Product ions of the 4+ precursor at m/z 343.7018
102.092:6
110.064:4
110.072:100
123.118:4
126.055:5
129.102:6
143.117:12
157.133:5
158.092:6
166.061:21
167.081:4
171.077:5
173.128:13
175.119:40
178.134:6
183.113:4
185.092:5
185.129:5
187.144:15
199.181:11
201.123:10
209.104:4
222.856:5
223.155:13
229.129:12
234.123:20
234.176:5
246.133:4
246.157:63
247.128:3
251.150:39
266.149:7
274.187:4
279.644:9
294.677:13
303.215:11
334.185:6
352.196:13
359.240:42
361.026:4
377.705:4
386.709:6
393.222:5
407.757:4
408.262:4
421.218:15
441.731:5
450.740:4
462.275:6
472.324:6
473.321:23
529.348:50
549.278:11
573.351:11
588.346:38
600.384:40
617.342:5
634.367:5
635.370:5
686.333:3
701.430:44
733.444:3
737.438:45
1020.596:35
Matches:
1. TLHPSVHAGILAR: almost certain, 99%
Molecular formula: C61H102N20O16
Calculated mass: 1370.7783 Da
Error: -0.1 ppm
Explained intensity: 64%
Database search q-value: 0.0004
Protein: MGS-like domain-containing protein (BJF96_g4752, A0A2J8CVR0)
Location: 67-79
Protein's organism: Verticillium dahliae
Observed mass: 1370.778 Da
Order not fixed by the main ion series: T1-H3, S5-V6
Ions assigned:
110.072 H immonium
157.133 int LA-CO
158.092 y1-NH3+
167.081 int PS-H2O
175.119 y1+
185.092 int PS
185.129 int LA
187.144 a2+
209.104 int HA
223.155 int LH-CO
229.129 y2-NH3+
246.157 y2+
251.150 int LH
334.185 b3-H2O+
352.196 b3+
359.240 y3+
377.705 b7-H2O++
386.709 b7++
421.218 int HPSV
441.731 b9-H2O++
450.740 b9++
462.275 y9++
472.324 y4+
529.348 y5+
549.278 int PSVHAG
600.384 y6+
617.342 b6-H2O+
737.438 y7+
1020.596 y10+

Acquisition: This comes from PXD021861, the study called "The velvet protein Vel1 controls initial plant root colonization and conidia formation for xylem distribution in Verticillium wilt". Organism of origin: Verticillium dahliae JR2. The sample: strain: JR2; material: mycelium; medium: potato dextrose medium; time: 72 h growth; extract: GFP-Trap affinity pull-down. Proteins were digested with trypsin. MS instrument: Q Exactive HF. Processing: isotope clusters collapsed and converted to charge 1; other peaks left as measured.